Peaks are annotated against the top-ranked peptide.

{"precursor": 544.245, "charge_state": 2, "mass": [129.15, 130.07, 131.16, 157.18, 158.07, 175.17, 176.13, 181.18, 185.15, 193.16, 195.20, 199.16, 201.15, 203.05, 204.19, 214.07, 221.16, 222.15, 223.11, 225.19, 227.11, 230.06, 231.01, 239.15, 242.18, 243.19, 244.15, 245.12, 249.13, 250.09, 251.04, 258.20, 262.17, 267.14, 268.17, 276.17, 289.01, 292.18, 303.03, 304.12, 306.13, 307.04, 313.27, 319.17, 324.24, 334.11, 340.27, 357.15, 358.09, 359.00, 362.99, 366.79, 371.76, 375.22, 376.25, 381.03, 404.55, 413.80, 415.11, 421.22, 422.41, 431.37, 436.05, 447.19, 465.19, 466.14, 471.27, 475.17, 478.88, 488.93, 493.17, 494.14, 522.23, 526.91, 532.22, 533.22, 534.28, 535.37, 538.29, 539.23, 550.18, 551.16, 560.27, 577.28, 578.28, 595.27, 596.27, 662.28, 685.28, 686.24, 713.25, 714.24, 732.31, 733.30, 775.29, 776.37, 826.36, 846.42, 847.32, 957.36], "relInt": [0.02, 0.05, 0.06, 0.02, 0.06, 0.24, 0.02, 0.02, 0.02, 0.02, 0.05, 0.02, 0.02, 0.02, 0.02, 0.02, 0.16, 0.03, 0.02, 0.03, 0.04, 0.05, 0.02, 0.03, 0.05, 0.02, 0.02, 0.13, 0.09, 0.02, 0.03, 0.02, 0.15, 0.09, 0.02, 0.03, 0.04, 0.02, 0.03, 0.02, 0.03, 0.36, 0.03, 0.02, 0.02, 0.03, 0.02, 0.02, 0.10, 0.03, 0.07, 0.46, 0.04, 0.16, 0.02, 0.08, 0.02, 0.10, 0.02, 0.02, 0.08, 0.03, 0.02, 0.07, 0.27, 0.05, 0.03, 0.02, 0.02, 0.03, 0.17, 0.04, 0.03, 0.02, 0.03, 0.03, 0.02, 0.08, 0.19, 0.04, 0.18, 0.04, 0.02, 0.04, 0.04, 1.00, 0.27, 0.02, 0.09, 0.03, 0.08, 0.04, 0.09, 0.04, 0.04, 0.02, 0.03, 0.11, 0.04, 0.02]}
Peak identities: y1 = 175.17 | y2 = 262.17 | y3 = 375.22 | y4 = 538.29 | y5 = 595.27 | y6 = 732.31 | y6^2 = 366.79 | b2 = 227.11 | b4 = 493.17 | b5 = 550.18 | b6 = 713.25 | b7 = 826.36 | b7^2 = 413.80 | y1-17 = 158.07 | y2-18 = 244.15 | y2-17 = 245.12 | y5-18 = 577.28 | y7-18^2 = 422.41 | b4-18 = 475.17 | b5-18 = 532.22 | b5-17 = 533.22 | a4 = 465.19 | a5 = 522.23 | a6 = 685.28 | prec-18^2 = 535.37 | y3 isotope = 376.25 | b4 isotope = 494.14 | y4 isotope = 539.23 | b5 isotope = 551.16 | y5 isotope = 596.27 | b6 isotope = 714.24 | y6 isotope = 733.30
Rank 1: (-nh3)-QDEHGYISR (0.99)
Elemental formula: C46H66N14O17 | Theoretical neutral mass: 1086.4730 Da | Explained intensity: 61% | Taxon: Mus musculus | Order not shown by the fragments: Q1-D2

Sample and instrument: Taxonomy: Mus musculus. The peptides were measured on Orbitrap Fusion Lumos. Expect fragment mass errors of up to 0.5 m/z.